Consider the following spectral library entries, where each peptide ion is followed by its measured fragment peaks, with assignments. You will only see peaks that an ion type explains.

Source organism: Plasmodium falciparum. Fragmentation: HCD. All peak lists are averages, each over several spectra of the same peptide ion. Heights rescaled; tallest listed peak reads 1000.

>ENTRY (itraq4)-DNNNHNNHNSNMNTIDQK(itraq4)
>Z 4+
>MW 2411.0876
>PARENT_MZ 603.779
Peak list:
104.053/132 immonium M
110.072/474 immonium H
145.109/164 tag ion
184.073/115 int NS-H2O
202.083/115 int NS
216.099/108 int NT
229.094/184 int NN
291.216/1000 y1
401.266/280 y2-H2O
402.249/675 y2-NH3
406.844/96 b9³⁺
419.276/646 y2
473.870/249 b11³⁺
488.225/142 b3
534.304/933 y3
552.742/135 b8²⁺
609.764/197 b9²⁺
647.391/201 y4
701.294/135 b11-H2O²⁺
701.791/281 b11-NH3²⁺
710.302/453 b11²⁺
775.821/137 b12²⁺
824.332/109 b13-NH3²⁺
832.844/123 b13²⁺
//
Certainty: 99%

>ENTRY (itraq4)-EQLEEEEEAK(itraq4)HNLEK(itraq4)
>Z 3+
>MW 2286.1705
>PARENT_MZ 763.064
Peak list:
145.107/315 tag ion
291.214/1000 y1
402.210/353 b2
402.247/583 y2-H2O
420.258/654 y2
487.301/160 a3
515.295/307 b3
528.821/239 y6²⁺
533.343/280 y3
564.345/433 y7²⁺
628.866/237 y8²⁺
644.335/464 b4
647.385/623 y4
752.375/189 b10²⁺
757.056/224 parent-H2O³⁺
784.442/418 y5
822.428/169 y11²⁺
877.928/170 b12²⁺
943.489/183 y13²⁺
//
Certainty: 99%

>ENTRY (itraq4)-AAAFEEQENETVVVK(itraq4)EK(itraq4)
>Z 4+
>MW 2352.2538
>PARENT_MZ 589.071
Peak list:
102.054/252 immonium E
145.108/122 tag ion
226.081/134 int EN-H2O
244.092/184 int EN
287.183/187 b2
291.217/420 y1
330.223/154 a3
346.729/179 y3²⁺
358.222/1000 b3
396.267/330 y4²⁺
396.764/156 y4²⁺ M+1
402.244/119 y2-H2O
420.256/163 y2
445.801/632 y5²⁺
477.298/234 a4
495.336/292 y6²⁺
505.291/660 b4
545.859/424 y7²⁺
601.373/130 y8-H2O²⁺
606.333/130 a5
610.374/186 y8²⁺
634.333/682 b5
658.885/163 y9-NH3²⁺
667.397/210 y9²⁺
692.457/315 y3
731.916/123 y10²⁺
763.375/262 b6
791.525/414 y4
890.593/334 y5
989.654/125 y6
//
Certainty: 99%

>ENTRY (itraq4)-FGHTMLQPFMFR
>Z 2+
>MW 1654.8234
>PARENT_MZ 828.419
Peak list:
110.071/775 immonium H
145.109/950 tag ion
175.119/660 y1
245.129/229 int ML
264.183/196 a1
292.178/379 b1
458.264/769 a3
486.259/460 b3
569.296/365 b4-H2O
587.307/194 b4
680.324/248 y5-NH3
697.349/1000 y5
718.348/313 b5
819.414/493 parent-H2O²⁺
825.409/420 y6
831.433/260 b6
938.489/511 y7
959.492/329 b7
1069.532/729 y8
1170.581/936 y9
1364.664/518 y11
//
Certainty: 99%

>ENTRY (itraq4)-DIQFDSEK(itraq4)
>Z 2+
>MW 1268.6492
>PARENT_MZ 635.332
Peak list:
145.108/355 tag ion
260.137/950 b1
291.215/901 y1
345.226/149 a2
373.221/412 b2
402.247/118 y2-H2O
420.259/187 y2
473.284/161 a3
501.280/582 b3
507.291/1000 y3
622.317/456 y4
626.329/167 parent-H2O²⁺
626.822/201 parent-NH3²⁺
648.348/119 b4
763.375/289 b5
769.386/680 y5
879.438/95 y6-H2O
880.418/225 y6-NH3
897.445/330 y6
1010.530/282 y7
//
Certainty: 99%